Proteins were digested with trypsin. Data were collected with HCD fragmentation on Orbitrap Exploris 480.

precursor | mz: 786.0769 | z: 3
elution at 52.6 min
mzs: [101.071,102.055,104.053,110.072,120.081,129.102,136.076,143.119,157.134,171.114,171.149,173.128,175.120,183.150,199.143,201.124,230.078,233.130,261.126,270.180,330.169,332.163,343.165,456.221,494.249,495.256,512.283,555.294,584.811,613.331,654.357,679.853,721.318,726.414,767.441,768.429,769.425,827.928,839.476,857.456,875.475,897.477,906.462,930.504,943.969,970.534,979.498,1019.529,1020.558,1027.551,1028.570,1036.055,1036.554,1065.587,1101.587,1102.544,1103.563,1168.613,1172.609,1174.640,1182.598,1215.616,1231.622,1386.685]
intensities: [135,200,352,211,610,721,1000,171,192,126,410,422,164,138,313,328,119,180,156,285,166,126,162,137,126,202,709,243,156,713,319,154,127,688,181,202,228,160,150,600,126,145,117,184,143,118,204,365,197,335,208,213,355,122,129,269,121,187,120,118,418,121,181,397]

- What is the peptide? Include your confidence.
  1. DGLPYRGFLYFGLMLTPNGPK: 99%

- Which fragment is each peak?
  immonium M 104.053, immonium F 120.081, y1-H2O 129.102, immonium Y 136.076, internal GL-CO 143.119, internal GL 171.114, internal PY-CO 233.130, internal PY 261.126, b6-NH3²⁺ 343.165, y5-NH3 495.256, y5 512.283, y6 613.331, y7 726.414, y15²⁺ 827.928, y8 857.456, y16-NH3²⁺ 897.477, b8 906.462, y9 970.534, b9 1019.529, y10 1027.551, y18²⁺ 1036.055, y18²⁺ M+1 1036.554, y11 1174.640, b10 1182.598, b12 1386.685

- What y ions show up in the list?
  y5, y6, y7, y8, y9, y10, y11, y15 and y18.